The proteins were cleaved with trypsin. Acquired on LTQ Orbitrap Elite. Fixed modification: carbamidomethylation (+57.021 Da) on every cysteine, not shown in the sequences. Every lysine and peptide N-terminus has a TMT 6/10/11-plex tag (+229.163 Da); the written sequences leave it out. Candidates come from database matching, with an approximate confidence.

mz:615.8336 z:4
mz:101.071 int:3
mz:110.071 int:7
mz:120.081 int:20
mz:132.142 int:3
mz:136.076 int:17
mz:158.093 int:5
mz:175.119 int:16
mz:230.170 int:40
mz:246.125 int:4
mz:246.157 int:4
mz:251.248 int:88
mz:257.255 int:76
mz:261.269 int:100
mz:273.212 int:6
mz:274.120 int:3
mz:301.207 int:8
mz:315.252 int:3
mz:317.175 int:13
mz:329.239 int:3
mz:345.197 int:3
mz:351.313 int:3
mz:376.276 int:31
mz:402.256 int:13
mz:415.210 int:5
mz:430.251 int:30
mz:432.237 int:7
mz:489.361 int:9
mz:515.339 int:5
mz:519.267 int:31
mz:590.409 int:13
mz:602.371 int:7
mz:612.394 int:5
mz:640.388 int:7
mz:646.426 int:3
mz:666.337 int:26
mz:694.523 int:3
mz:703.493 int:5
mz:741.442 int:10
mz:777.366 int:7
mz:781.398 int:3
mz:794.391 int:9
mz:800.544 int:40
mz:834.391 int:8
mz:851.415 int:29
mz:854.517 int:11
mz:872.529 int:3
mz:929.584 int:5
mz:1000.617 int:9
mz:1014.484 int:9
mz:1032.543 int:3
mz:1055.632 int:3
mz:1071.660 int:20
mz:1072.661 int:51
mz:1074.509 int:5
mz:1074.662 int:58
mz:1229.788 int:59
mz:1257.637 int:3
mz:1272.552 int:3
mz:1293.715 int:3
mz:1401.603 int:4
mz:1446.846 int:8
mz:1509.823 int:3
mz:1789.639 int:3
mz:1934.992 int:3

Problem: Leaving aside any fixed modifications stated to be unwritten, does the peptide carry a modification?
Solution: The answer is no.

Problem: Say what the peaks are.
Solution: 175.119 y1 +R, 246.157 y2 +A, 432.237 y3 +W, 519.267 y4 +S, 666.337 y5 +F, 794.391 y6 +Q, 851.415 y7 +G, 1014.484 y8 +Y, 1272.552 y10 +EE, 1401.603 y11 +E, 1446.846 b6, 158.093 y1-NH3, 415.210 y3-NH3, 777.366 y6-NH3, 834.391 y7-NH3, 101.071 imm. Q, 120.081 imm. F, 136.076 imm. Y, 230.170 whole tag

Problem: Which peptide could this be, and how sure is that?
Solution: KKDEEEYGQFSWAR [very high]

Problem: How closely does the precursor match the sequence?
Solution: The calculated m/z comes out at 615.8336, for an error of 0.0 ppm.

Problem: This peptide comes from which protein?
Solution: Formin-binding protein 1 (MGAL_10B045185, A0A8B6GB63), residues 70 to 83.

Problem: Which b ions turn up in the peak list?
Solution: b6.